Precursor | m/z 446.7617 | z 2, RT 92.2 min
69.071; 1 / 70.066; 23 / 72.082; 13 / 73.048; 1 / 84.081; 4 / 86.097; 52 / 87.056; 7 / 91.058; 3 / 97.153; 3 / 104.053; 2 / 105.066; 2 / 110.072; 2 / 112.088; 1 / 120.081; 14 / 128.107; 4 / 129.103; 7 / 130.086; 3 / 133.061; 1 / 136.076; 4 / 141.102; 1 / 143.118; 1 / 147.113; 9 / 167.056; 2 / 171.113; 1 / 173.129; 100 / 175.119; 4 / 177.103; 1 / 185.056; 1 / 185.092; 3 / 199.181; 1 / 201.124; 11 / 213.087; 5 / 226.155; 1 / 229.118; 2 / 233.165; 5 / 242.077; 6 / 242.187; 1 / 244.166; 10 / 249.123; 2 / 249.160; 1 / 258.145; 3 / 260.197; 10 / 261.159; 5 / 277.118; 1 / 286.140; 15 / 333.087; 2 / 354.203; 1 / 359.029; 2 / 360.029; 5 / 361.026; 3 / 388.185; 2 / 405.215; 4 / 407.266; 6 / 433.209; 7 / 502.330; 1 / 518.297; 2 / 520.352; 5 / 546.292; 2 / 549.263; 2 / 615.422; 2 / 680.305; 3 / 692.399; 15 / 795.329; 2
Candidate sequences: {"SIGDIFLK": "near certain, 99%"}
Elemental formula: C42H69N9O12 | Monoisotopic mass: 891.5066 Da | Explained intensity: 66% | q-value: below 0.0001 | From protein: Protein ECT2 (Ect2, Q07139) | Precursor neutral mass: 891.509 Da
Fragment annotation: 84.081 immonium K-NH3 | 86.097 immonium L/I | 120.081 immonium F | 129.103 y1-H2O | 130.086 y1-NH3 | 143.118 internal IG-CO | 147.113 y1 | 171.113 internal IG | 173.129 a2 | 201.124 b2 | 229.118 internal DI | 233.165 internal IF-CO | 242.187 y2-H2O | 258.145 b3 | 260.197 y2 | 261.159 internal IF | 286.140 internal IGD | 407.266 y3 | 433.209 internal GDIF | 520.352 y4 | 692.399 y6

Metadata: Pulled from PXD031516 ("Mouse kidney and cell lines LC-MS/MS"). The specimen is from Mus musculus. Conditions of this sample: genotype: wild type. Protease for the digest: trypsin. The experiment used HCD for fragmentation.